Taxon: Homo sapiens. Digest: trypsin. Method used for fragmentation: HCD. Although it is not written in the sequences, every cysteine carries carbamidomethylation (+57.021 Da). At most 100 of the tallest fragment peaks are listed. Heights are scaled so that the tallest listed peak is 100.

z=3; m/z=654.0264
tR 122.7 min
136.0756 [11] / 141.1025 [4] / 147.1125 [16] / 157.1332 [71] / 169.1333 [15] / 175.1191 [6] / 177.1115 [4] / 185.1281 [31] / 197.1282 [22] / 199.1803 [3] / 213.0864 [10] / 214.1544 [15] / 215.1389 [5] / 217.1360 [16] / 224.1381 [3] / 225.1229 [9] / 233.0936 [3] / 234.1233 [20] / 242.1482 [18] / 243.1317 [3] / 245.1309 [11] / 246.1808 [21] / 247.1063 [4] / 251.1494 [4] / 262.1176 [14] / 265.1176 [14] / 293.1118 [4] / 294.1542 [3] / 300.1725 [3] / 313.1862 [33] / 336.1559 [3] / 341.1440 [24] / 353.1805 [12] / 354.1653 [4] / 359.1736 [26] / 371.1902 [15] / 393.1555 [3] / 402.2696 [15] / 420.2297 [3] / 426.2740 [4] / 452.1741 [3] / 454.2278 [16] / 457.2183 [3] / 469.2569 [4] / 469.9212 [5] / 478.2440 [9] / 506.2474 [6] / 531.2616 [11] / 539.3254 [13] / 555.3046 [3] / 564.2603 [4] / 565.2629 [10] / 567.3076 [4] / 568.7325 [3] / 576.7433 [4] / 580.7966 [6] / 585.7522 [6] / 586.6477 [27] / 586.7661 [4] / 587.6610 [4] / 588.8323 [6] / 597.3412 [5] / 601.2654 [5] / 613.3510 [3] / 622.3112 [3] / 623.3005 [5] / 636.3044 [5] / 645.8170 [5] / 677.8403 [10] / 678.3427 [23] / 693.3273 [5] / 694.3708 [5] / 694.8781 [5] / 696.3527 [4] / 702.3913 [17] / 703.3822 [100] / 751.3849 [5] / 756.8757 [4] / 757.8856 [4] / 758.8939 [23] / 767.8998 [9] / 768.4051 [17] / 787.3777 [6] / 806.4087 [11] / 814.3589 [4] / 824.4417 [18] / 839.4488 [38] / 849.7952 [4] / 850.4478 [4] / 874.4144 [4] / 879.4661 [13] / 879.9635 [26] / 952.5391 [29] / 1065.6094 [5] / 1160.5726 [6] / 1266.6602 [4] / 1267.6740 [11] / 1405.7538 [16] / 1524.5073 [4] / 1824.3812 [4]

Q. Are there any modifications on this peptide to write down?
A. No.

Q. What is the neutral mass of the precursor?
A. 1959.057 Da, found by subtracting 1.00728 from the m/z and multiplying the difference by 3.

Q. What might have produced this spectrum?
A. AIQLEPDQIIHYHGVVK
Conf.: 99%

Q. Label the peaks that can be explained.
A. 703.38 -> y12(2+), 157.13 -> a2, 839.45 -> y7, 313.19 -> b3, 185.13 -> b2, 952.54 -> y8, 879.96 -> y15-NH3(2+), 341.14 -> internal PDQ, 758.89 -> y13-H2O(2+), 246.18 -> y2, 242.15 -> internal IQ, 824.44 -> y14(2+), 702.39 -> y6, 147.11 -> y1, 454.23 -> internal PDQI, 1405.75 -> y12, 402.27 -> y4, 371.19 -> internal QLE, 214.15 -> internal IQ-CO, 879.47 -> y15-H2O(2+), 539.33 -> y5, 353.18 -> internal QLE-H2O, 136.08 -> imm(Y), 213.09 -> internal PD, 767.90 -> y13(2+), 225.12 -> internal LE-H2O, 588.83 -> y10-NH3(2+), 694.88 -> y12-H2O(2+) M+1, 694.37 -> y12-H2O(2+), 215.14 -> internal LE-CO, 597.34 -> y10(2+), 1065.61 -> y9, 567.31 -> internal PDQII, 426.27 -> b4, 251.15 -> internal IH, 420.23 -> y7(2+), 457.22 -> internal YHGV, 243.13 -> internal LE, 294.15 -> internal HGV